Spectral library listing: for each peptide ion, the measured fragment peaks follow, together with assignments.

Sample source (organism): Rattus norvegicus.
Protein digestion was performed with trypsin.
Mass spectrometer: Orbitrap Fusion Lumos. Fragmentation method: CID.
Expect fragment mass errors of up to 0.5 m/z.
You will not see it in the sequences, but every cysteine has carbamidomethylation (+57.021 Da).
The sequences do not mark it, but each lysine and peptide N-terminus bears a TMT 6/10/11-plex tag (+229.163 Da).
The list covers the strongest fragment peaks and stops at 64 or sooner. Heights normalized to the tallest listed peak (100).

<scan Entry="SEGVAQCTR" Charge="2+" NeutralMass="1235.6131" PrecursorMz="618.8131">
<mz>230.1 317.3 418.3 419.1 436.0 446.2 454.4 503.3 504.4 505.3 528.0 547.2 553.0 554.8 555.8 561.1 562.0 564.2 565.2 566.1 569.5 572.3 573.3 574.3 578.1 579.6 584.0 586.2 586.8 588.1 588.8 592.1 595.9 596.9 597.8 598.6 599.9 601.1 602.4 603.8 606.9 608.5 609.9 612.9 635.4 636.4 673.3 690.3 733.3 734.3 776.7 791.3 801.5 920.5 961.4 991.5 1007.5 1062.5 1064.4 1078.5 1079.6 1080.5 1081.5 1082.5</mz>
<h>5 2 2 3 3 11 2 5 5 2 4 2 3 4 2 3 4 2 5 3 3 4 11 4 6 2 2 8 100 6 8 2 3 10 6 3 6 23 13 8 2 3 53 6 5 7 8 2 2 4 3 13 12 4 4 2 8 6 2 9 8 14 6 5</h>
<label>"" "b(1)" "a(2)" "y(3)-NH3" "" "b(2)" "" "b(3)" "" "" "" "y(4)-NH3" "" "" "" "" "" "y(4)" "" "" "" "" "" "" "" "" "" "" "" "" "" "" "" "" "" "" "" "" "b(4)" "" "" "" "p-H2O++" "" "y(5)" "" "b(5)" "" "" "y(6)" "" "y(7)" "b(6)" "y(8)" "b(7)" "" "" "b(8)" "" "" "" "" "" ""</label>
</scan>
Chance of being right: 0.99

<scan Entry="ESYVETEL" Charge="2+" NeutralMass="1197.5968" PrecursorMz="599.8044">
<mz>213.2 231.2 243.2 261.2 362.2 419.2 460.7 469.8 491.2 512.3 520.2 525.3 534.2 534.9 560.7 569.7 581.1 581.9 590.8 609.3 708.3 837.4 920.4 938.6 1067.5</mz>
<h>1 2 2 1 4 2 12 8 3 1 2 100 39 2 1 3 1 5 29 1 8 13 2 9 4</h>
<label>"" "" "" "y(2)" "y(3)" "" "" "" "y(4)" "" "" "" "" "" "" "" "" "" "p-H2O++" "b(3)" "b(4)" "b(5)" "" "b(6)" "b(7)"</label>
</scan>
Chance of being right: 0.99